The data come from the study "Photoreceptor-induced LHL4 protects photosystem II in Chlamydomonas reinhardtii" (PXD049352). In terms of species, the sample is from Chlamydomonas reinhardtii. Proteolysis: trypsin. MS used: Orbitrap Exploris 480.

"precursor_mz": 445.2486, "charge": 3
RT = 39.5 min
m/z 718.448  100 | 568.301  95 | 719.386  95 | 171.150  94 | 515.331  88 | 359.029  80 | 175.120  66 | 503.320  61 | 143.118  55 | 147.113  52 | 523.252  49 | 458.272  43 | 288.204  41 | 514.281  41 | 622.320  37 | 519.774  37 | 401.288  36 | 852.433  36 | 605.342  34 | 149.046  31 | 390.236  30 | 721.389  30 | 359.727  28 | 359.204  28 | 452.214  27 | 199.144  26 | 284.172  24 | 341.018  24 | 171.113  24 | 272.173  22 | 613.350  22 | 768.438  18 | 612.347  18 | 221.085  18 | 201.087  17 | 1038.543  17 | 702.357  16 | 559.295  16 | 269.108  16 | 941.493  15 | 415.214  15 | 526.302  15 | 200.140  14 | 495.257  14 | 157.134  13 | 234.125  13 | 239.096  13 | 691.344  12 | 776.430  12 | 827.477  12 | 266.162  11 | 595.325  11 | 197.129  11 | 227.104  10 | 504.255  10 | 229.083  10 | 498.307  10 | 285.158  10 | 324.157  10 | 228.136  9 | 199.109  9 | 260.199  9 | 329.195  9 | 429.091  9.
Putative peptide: VVPPEQAVVMHK (very high)
Mods: none
Chemical formula: C60H100N16O16S
Calculated mass: 1332.7224 Da
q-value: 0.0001
Protein's organism: Chlamydomonas reinhardtii
Peaks accounted for:
y1 147.113
a2 171.150
b2 199.144
y2-H2O 266.162
y2 284.172
int. PPE 324.157
y3 415.214
int. PPEQ 452.214
y4 514.281
y9 2+ 519.774
int. PPEQA 523.252
y10-H2O 2+ 559.295
y10 2+ 568.301
y5 613.350
int. PPEQAV 622.320
b7 721.389
y8 941.493
y9 1038.543
Likely also present: DNLIRSKLGSVK/3 at m/z 443.93, with y4 390.236, y5 503.320, b5 612.347, y7 718.448, b7 827.477